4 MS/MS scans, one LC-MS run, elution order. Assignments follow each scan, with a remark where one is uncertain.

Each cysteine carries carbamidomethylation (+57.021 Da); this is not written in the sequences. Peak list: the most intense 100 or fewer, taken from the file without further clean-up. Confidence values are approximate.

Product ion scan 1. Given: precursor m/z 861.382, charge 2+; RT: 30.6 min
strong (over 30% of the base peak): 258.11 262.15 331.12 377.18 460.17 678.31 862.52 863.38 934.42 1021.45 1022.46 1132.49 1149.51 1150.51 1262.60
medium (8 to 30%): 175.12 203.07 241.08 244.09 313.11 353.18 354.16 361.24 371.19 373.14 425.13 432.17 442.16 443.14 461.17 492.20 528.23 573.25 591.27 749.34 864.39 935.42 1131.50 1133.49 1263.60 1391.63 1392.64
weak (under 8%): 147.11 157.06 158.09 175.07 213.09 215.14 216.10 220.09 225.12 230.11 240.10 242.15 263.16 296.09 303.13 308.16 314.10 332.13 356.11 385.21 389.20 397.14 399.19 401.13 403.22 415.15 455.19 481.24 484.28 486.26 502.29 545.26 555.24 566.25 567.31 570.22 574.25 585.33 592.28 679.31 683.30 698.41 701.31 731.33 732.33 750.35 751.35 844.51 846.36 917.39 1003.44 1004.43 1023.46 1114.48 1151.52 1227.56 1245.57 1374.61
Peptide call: SDQELQSANASVDDSR, 0.99
Modified residues: none; Protein's organism: Homo sapiens; Precursor neutral mass: 1720.749 Da
Labelled peaks: 158.09 -> y1-NH3 | 175.07 -> a2 | 175.12 -> y1 | 203.07 -> b2 | 216.10 -> int QS | 230.11 -> int QE-CO | 240.10 -> int QE-H2O | 242.15 -> int LQ | 244.09 -> int DQ | 258.11 -> int QE | 262.15 -> y2 | 263.16 -> y2 isotope | 303.13 -> a3 | 313.11 -> b3-H2O | 314.10 -> b3-NH3 | 331.12 -> b3 | 332.13 -> b3 isotope | 353.18 -> int QEL-H2O | 371.19 -> int QEL | 373.14 -> int DQE | 377.18 -> y3 | 432.17 -> a4 | 442.16 -> b4-H2O | 443.14 -> b4-NH3 | 460.17 -> b4 | 461.17 -> b4 isotope | 492.20 -> y4 | 545.26 -> a5 | 555.24 -> b5-H2O | 566.25 -> y11-H2O++ | 573.25 -> b5 | 574.25 -> b5 isotope | 591.27 -> y5 | 592.28 -> y5 isotope | 678.31 -> y6 | 679.31 -> y6 isotope | 683.30 -> b6-H2O | 701.31 -> b6 | 731.33 -> y7-H2O | 749.34 -> y7 | 750.35 -> y7 isotope | 751.35 -> y7 2nd isotope | 846.36 -> y8-NH3 | 863.38 -> y8 | 864.39 -> y8 isotope | 917.39 -> y9-NH3 | 934.42 -> y9 | 935.42 -> y9 isotope | 1003.44 -> y10-H2O | 1004.43 -> y10-NH3 | 1021.45 -> y10 | 1022.46 -> y10 isotope | 1023.46 -> y10 2nd isotope | 1132.49 -> y11-NH3 | 1133.49 -> y11-NH3 isotope | 1149.51 -> y11 | 1150.51 -> y11 isotope | 1151.52 -> y11 2nd isotope | 1245.57 -> y12-NH3 | 1262.60 -> y12 | 1263.60 -> y12 isotope | 1374.61 -> y13-NH3 | 1391.63 -> y13 | 1392.64 -> y13 isotope

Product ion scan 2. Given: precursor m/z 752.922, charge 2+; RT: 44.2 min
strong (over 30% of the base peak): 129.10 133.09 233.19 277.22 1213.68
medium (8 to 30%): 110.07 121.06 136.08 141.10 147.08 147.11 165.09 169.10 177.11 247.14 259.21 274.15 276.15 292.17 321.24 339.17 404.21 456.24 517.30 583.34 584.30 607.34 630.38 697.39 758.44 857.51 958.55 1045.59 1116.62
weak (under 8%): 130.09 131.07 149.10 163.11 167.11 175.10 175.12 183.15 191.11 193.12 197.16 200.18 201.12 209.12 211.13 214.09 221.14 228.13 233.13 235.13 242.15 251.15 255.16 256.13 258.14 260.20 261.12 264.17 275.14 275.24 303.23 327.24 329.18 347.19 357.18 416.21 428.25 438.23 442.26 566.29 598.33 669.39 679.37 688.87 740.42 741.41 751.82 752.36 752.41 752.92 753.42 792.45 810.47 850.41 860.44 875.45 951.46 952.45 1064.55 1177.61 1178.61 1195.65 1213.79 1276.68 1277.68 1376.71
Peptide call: KYPASTVQILGAEK, 0.99
Modified residues: none; Protein's organism: Homo sapiens; Precursor neutral mass: 1503.829 Da
Labelled peaks: 129.10 -> y1-H2O | 130.09 -> y1-NH3 | 136.08 -> Y immonium | 147.11 -> y1 | 242.15 -> int LGA | 256.13 -> int PAS | 258.14 -> y2-H2O | 264.17 -> a2 | 274.15 -> b2-H2O | 275.14 -> b2-NH3 | 276.15 -> y2 | 292.17 -> b2 | 329.18 -> y3-H2O | 347.19 -> y3 | 357.18 -> int PAST | 404.21 -> y4 | 416.21 -> int STVQ | 438.23 -> b8++ | 442.26 -> int TVQI | 456.24 -> int PASTV | 517.30 -> y5 | 584.30 -> int PASTVQ | 598.33 -> y12-H2O++ | 607.34 -> y12++ | 630.38 -> y6 | 688.87 -> y13++ | 740.42 -> y7-H2O | 741.41 -> y7-NH3 | 752.92 -> parent++ | 758.44 -> y7 | 857.51 -> y8 | 875.45 -> b8 | 958.55 -> y9 | 1045.59 -> y10 | 1116.62 -> y11 | 1213.68 -> y12

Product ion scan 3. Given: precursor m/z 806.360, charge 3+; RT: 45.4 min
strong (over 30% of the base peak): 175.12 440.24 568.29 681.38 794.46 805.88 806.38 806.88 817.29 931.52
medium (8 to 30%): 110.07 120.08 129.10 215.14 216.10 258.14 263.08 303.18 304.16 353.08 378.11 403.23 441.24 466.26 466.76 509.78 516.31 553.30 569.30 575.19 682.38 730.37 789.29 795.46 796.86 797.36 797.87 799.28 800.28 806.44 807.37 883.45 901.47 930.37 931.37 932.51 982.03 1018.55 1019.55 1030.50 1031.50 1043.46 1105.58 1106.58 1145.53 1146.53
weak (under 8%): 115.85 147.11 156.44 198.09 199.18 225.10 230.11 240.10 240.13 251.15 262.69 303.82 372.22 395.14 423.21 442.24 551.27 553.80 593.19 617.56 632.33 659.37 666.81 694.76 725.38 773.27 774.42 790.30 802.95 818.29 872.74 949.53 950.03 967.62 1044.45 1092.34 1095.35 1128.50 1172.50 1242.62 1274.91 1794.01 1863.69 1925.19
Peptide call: ECN(deam)ECGKAFSQSSHLIQHQR, 0.60; or ECNECGKAFSQ(deam)SSHLIQHQR, 0.30
Localization is not certain.
Protein's organism: Homo sapiens; Precursor neutral mass: 2416.058 Da
Labelled peaks (first sequence): 110.07 -> H immonium | 120.08 -> F immonium | 175.12 -> y1 | 303.18 -> y2 | 423.21 -> y3-NH3 | 440.24 -> y3 | 441.24 -> y3 isotope | 442.24 -> y3 2nd isotope | 466.26 -> y7++ | 466.76 -> y7++ isotope | 509.78 -> y8++ | 551.27 -> y4-NH3 | 553.30 -> y9++ | 553.80 -> y9++ isotope | 568.29 -> y4 | 569.30 -> y4 isotope | 681.38 -> y5 | 682.38 -> y5 isotope | 794.46 -> y6 | 795.46 -> y6 isotope | 931.52 -> y7 | 1018.55 -> y8 | 1019.55 -> y8 isotope | 1105.58 -> y9

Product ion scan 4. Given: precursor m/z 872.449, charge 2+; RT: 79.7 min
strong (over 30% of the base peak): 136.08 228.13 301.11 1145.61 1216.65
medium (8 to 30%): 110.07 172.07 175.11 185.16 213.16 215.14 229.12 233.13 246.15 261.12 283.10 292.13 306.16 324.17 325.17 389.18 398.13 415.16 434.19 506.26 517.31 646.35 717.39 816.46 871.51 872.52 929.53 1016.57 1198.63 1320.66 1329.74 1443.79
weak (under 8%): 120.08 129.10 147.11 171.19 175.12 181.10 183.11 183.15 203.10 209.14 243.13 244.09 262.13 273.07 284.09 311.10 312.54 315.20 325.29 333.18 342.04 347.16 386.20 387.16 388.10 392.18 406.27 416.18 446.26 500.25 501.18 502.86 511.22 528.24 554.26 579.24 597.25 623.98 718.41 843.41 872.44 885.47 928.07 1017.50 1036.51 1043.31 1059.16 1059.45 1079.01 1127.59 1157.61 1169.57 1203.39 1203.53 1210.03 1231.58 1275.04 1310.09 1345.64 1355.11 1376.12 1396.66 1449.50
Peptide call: NGENIAESLVAEGLATR, 0.99
Modified residues: none; Protein's organism: Homo sapiens; Precursor neutral mass: 1742.883 Da
Labelled peaks: 172.07 -> b2 | 175.12 -> y1 | 185.16 -> int LV-CO | 213.16 -> int LV | 228.13 -> int NI | 244.09 -> int EN | 283.10 -> b3-H2O | 284.09 -> b3-NH3 | 301.11 -> b3 | 387.16 -> a4 | 398.13 -> b4-NH3 | 415.16 -> b4 | 500.25 -> a5 | 511.22 -> b5-NH3 | 517.31 -> y5 | 528.24 -> b5 | 646.35 -> y6 | 717.39 -> y7 | 816.46 -> y8 | 872.44 -> parent++ | 929.53 -> y9 | 1016.57 -> y10 | 1145.61 -> y11 | 1216.65 -> y12 | 1329.74 -> y13 | 1443.79 -> y14

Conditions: Sample from Homo sapiens. The sample: clinical group: histologically normal; time: adult; material: B cells; extract: basic reversed-phase peptide fractionation; method: basic reversed-phase fractionation, LTQ Orbitrap Elite; fraction: 09. Note that fragmentation was by HCD.